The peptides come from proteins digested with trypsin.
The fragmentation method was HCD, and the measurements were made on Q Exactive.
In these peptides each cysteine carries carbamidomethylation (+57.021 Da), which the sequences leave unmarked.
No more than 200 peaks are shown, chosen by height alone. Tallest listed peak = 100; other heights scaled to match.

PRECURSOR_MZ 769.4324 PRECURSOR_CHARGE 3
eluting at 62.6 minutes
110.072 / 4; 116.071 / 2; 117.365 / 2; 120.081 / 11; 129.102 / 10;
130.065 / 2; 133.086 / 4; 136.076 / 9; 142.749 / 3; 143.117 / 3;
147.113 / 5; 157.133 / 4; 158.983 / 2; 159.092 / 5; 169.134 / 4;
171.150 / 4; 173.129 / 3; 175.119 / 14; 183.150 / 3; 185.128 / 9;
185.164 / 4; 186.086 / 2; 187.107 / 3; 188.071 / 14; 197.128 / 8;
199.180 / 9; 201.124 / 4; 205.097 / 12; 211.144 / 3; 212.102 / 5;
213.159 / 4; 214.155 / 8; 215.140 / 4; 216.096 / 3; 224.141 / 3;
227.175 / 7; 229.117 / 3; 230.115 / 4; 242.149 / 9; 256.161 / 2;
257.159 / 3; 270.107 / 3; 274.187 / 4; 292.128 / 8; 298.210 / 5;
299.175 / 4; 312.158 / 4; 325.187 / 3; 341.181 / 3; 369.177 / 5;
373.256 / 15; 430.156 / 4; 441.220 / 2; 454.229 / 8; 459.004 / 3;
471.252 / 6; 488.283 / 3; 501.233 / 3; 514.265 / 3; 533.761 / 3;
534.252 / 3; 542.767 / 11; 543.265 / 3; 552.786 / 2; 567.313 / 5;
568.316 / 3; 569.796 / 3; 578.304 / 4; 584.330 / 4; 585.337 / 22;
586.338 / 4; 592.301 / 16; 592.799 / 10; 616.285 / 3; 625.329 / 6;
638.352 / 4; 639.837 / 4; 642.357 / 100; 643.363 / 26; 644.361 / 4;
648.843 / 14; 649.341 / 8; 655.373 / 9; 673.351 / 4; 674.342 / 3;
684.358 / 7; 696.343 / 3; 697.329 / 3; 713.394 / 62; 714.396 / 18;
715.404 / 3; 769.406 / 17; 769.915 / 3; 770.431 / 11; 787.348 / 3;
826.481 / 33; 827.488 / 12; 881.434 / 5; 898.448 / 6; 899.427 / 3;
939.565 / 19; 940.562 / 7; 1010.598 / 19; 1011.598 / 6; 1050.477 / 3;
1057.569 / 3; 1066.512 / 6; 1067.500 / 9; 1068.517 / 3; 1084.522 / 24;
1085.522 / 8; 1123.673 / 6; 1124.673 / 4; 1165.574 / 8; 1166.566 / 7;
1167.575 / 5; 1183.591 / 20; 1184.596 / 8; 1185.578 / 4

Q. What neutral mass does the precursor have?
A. 2305.275 Da, obtained as 3 × (m/z − 1.00728).

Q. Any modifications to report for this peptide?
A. The answer is no.

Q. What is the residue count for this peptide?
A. Residue count: 22.

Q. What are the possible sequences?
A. QITQLANEEGVIALIAGPDVVR, probability 99%

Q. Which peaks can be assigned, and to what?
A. y1 = 175.119, y2 = 274.187, y3 = 373.256, y4 = 488.283, y5 = 585.337, y6 = 642.357, y7 = 713.394, y8 = 826.481, y9 = 939.565, y10 = 1010.598, y11 = 1123.673, b2 = 242.149, b4 = 471.252, b5 = 584.330, b6 = 655.373, b8 = 898.448, b10 = 1084.522, b11 = 1183.591, y2-NH3 = 257.159, y6-NH3 = 625.329, b2-H2O = 224.141, b3-H2O = 325.187, b4-NH3 = 454.229, b5-NH3 = 567.313, b6-NH3 = 638.352, b8-NH3 = 881.434, b10-H2O = 1066.512, b10-NH3 = 1067.500, b11-H2O = 1165.574, a2 = 214.155, int LA-CO = 157.133, int LA = 185.128, int VI-CO = 185.164, int AN = 186.086, int IT-H2O = 197.128, int LI-CO = 199.180, int TQ-H2O = 212.102, int VI = 213.159, int IT = 215.140, int LI = 227.175, int TQ = 230.115, int GPD = 270.107, int IAL = 298.210, int PDV = 312.158, int GPDV = 369.177, int NEEG = 430.156, b5-NH3 isotope = 568.316, y5 isotope = 586.338, y6 isotope = 643.363, y6 2nd isotope = 644.361, y7 isotope = 714.396, y7 2nd isotope = 715.404, y8 isotope = 827.488, y9 isotope = 940.562, y10 isotope = 1011.598, b10 isotope = 1085.522, y11 isotope = 1124.673, b11 isotope = 1184.596

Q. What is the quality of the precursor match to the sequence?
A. The error is +4.9 ppm relative to the theoretical m/z of 769.4287.